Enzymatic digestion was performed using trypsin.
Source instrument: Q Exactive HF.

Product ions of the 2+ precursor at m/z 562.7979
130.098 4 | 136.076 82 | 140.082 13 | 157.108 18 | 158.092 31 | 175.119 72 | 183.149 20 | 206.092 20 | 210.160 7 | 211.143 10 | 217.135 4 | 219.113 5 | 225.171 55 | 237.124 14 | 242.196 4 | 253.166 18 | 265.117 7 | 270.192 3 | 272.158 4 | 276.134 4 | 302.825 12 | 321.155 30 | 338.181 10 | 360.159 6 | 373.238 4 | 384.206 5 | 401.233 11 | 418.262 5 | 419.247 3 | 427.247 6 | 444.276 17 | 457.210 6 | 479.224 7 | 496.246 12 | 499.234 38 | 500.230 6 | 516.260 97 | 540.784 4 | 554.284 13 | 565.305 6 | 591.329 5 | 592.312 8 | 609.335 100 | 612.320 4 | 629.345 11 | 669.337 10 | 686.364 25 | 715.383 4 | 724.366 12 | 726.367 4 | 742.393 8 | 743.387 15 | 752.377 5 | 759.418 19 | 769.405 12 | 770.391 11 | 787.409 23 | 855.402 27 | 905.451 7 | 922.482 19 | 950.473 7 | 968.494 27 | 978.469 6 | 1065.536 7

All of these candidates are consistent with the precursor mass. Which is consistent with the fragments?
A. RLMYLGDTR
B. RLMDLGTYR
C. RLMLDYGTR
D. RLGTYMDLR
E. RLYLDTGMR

Candidate B: RLMDLGTYR. Matched ions (b and y): 7 for A, 14 for B, 9 for C, 6 for D and 5 for E.

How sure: 99%
Peak assignments: 136.076 immonium Y; 157.108 y1-H2O; 158.092 y1-NH3; 175.119 y1; 237.124 int. TY-CO; 242.196 a2; 253.166 b2-NH3; 265.117 int. TY; 270.192 b2; 272.158 int. LGT; 321.155 y2-NH3; 338.181 y2; 360.159 int. LMD; 373.238 a3; 384.206 b3-NH3; 401.233 b3; 479.224 y4-NH3; 496.246 y4; 499.234 b4-NH3; 516.260 b4; 554.284 parent-NH3²⁺; 591.329 y5-H2O; 592.312 y5-NH3; 609.335 y5; 612.320 b5-NH3; 629.345 b5; 669.337 b6-NH3; 686.364 b6; 724.366 y6; 759.418 a7; 769.405 b7-H2O; 770.391 b7-NH3; 787.409 b7; 855.402 y7; 922.482 a8; 950.473 b8; 968.494 y8